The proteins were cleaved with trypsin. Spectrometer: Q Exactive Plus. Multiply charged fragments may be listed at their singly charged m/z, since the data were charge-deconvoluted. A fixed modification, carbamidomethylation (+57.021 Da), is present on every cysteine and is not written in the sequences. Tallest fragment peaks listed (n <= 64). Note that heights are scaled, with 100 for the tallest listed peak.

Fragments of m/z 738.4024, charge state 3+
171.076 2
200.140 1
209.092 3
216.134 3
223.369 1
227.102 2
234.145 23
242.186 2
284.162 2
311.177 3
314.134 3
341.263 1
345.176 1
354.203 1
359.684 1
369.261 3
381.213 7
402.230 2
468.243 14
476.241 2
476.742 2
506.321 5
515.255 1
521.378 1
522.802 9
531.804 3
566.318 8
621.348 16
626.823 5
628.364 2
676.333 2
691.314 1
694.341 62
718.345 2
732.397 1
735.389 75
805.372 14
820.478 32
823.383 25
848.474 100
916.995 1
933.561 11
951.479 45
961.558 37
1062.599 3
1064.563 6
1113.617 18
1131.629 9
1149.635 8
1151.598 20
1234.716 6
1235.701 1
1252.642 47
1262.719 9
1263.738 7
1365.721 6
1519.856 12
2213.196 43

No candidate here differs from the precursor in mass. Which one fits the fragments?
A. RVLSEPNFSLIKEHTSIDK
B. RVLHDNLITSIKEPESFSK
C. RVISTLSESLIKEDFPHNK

Candidate B. Matches (b and y ions) = 1 for A, 25 for B and 1 for C.

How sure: near certain, 99%
Ions assigned: 209.092 internal EP-H2O; 216.134 y(2)-H2O; 227.102 internal EP; 234.145 y(2); 242.186 internal IK; 311.177 b(5)++; 314.134 internal PES; 341.263 a(3); 359.684 b(6)-NH3++; 369.261 b(3); 381.213 y(3); 468.243 y(4); 476.241 y(8)++; 506.321 b(4); 522.802 b(9)-H2O++; 531.804 b(9)++; 566.318 b(10)-H2O++; 621.348 b(5); 626.823 y(11)++; 676.333 y(6)-H2O; 694.341 y(6); 732.397 p-H2O+++; 735.389 b(6); 805.372 y(7)-H2O; 820.478 a(7); 823.383 y(7); 848.474 b(7); 916.995 b(16)++; 933.561 a(8); 951.479 y(8); 961.558 b(8); 1062.599 b(9); 1064.563 y(9); 1131.629 b(10)-H2O; 1149.635 b(10); 1151.598 y(10); 1252.642 y(11); 1262.719 b(11); 1365.721 y(12); 1519.856 b(13); 2213.196 p